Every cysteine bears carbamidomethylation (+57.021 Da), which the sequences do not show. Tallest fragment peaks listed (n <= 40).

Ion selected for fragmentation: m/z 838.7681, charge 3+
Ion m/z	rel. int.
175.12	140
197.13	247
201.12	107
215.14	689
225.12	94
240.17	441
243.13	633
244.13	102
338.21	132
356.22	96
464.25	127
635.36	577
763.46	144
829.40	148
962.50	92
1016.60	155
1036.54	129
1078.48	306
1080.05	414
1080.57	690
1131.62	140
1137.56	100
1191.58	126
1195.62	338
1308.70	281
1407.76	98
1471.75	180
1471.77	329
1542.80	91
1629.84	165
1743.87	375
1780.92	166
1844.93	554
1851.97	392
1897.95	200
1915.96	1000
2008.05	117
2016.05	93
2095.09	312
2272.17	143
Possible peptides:
1) ELLSGVATNSAYLDGLM(+15.99)KPYLSR: firm
Chemical formula: C111H180N28O36S | Explained intensity: 76% | Protein: Transcription antitermination protein NusB (nusB, A0A6S5JRH4) | Location: 50-72 | Taxon: Enterobacter cloacae | Neutral mass: 2513.282 Da | Order taken from the database: E1-L2, G5-V6, D14-M17, P19-S22
Annotated peaks:
- y17, 1915.96
- a2, 215.14
- b2, 243.13
- y5, 635.36
- y16, 1844.93
- y20^2+, 1080.05
- y17-64, 1851.97
- y15, 1743.87
- y10, 1195.62
- y12, 1471.77
- y20-64, 2095.09
- y11, 1308.70
- y17-18, 1897.95
- y16-64, 1780.92
- y14, 1629.84
- y9-64, 1016.60
- y6, 763.46
- y21, 2272.17
- y10-64, 1131.62
- y1, 175.12
- b3-18, 338.21
- y19^2+, 1036.54
- y19-64, 2008.05
- int LS, 201.12
- int SGV, 244.13
- y12-64, 1407.76
- b3, 356.22
- b2-18, 225.12
- y13, 1542.80

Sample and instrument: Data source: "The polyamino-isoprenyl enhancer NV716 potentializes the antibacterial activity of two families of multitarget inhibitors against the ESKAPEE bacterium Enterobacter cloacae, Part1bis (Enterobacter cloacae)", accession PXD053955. Sample origin: Enterobacter cloacae. Sample details: strain: ATCC 23355; material: cell lysate; extract: streptavidin enrichment of click-labelled proteins. Digestion enzyme: trypsin. Instrument of acquisition: Q Exactive Plus. Fragments with a clear isotope pattern were recalculated as singly charged ions.